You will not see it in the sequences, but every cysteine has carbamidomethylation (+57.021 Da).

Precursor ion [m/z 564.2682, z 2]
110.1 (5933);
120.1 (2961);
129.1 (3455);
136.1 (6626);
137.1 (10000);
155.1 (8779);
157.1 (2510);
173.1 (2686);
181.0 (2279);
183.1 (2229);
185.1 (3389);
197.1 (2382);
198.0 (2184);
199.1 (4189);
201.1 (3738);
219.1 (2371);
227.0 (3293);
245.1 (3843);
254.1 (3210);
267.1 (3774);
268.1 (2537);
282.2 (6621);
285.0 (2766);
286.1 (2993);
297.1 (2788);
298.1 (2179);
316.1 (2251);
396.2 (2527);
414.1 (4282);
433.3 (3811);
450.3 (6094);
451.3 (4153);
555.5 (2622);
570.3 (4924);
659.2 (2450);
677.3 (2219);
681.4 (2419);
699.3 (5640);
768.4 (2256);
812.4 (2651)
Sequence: EDAIEHFMK(+8.01)
Reliability: 99%
Close rivals: none
Mods: a heavy SILAC label on K9 | Formula: C43[13C]6H74N10[15N]2O16S | Precursor mass error: +0.9 ppm | Intensity explained: 42% | Bonds covered: 7 of 8 | Organism: Homo sapiens
Labelled peaks: {"y1-H2O": 137.1, "y1": 155.1, "imm H": 110.1, "y5": 699.3, "y4": 570.3, "b2": 245.1, "y3": 433.3, "b2-H2O": 227.0, "y2": 286.1, "imm F": 120.1, "y6": 812.4, "parent-H2O(2+)": 555.5, "b3": 316.1, "b6-H2O": 677.3}

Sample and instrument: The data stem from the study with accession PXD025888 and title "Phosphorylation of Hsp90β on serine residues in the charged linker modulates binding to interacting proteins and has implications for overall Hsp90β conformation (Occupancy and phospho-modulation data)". Sample from Homo sapiens. The instrument in this experiment was Orbitrap Fusion. Expect fragment mass errors of up to 0.5 m/z.